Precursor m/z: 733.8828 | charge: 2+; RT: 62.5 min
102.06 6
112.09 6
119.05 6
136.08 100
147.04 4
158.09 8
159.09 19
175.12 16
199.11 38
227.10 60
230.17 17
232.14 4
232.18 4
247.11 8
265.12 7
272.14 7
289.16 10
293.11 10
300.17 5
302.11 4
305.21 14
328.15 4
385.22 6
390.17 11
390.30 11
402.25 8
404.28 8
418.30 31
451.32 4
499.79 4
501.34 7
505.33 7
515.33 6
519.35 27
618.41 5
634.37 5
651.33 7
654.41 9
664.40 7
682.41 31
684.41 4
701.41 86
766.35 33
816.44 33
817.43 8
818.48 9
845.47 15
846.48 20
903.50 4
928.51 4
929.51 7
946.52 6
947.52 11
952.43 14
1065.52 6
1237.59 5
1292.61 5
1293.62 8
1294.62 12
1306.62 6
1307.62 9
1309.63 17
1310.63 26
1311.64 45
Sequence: (tmtpro)-GSSDDWLIGGR (near certain)
Chemical formula: C57[13C]7H100N16[15N]2O21
Calculated mass: 1465.7486 Da
Bonds covered: 7 of 10
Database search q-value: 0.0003
Neutral mass: 1465.751 Da
Order taken from the database: G1-D4
What each peak is:
- 701.41: y(6)
- 766.35: b(5)
- 816.44: y(7)
- 159.09: immonium W
- 175.12: y(1)
- 305.21: tag ion
- 952.43: b(6)
- 289.16: y(3)
- 402.25: y(4)
- 158.09: y(1)-NH3
- 272.14: y(3)-NH3
- 651.33: b(4)
- 385.22: y(4)-NH3
- 1065.52: b(7)
- 112.09: immonium R-NH3
- 515.33: y(5)
- 232.14: y(2)

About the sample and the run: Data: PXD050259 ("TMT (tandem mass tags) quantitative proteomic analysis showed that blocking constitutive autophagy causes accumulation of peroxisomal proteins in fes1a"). Organism: Arabidopsis thaliana. Conditions of this sample: material: seedlings; medium: MS solid medium. The protease used was trypsin. How were the spectra acquired? On Q Exactive HF, using HCD.